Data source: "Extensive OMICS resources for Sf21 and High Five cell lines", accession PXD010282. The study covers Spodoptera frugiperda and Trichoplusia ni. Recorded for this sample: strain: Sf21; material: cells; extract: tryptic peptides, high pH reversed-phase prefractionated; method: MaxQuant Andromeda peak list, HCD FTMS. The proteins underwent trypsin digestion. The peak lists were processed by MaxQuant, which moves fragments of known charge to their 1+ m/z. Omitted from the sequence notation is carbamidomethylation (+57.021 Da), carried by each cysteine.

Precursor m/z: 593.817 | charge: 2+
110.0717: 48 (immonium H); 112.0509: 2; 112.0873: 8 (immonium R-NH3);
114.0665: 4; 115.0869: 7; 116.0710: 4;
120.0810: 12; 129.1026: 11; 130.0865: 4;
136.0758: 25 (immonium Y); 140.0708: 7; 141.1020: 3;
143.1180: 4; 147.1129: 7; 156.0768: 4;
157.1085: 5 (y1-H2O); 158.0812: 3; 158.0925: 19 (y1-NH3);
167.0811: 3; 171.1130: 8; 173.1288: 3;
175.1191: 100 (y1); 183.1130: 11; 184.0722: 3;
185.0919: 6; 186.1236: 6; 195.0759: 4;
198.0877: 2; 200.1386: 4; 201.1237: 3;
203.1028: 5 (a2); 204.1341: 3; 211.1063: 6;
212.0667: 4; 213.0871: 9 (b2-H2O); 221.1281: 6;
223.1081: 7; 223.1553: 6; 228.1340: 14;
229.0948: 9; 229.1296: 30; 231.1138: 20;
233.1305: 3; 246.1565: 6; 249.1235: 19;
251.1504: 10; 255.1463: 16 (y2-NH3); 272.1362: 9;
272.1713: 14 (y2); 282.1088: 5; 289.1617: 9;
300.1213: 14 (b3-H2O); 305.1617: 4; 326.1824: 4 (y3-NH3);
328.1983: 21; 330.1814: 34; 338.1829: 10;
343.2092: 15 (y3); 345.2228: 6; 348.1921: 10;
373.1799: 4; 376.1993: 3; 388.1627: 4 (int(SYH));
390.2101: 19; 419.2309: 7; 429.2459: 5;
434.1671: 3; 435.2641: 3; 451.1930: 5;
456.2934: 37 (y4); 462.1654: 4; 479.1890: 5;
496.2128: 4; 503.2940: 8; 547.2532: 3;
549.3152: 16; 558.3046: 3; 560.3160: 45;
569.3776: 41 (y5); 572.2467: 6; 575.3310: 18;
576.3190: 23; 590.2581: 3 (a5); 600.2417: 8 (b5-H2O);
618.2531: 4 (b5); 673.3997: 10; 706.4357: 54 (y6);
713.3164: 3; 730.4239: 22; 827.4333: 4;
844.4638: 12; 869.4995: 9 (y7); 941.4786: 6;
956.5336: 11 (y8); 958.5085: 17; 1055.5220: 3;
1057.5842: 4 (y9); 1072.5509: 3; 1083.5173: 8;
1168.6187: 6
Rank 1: ETSYHLLAPR
Conf.: 99%
Molecular formula: C53H83N15O16 | Intensity explained: 41% | Bonds covered: 9 of 9 | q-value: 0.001 | Measured neutral mass: 1185.619 Da | Order taken from the database: none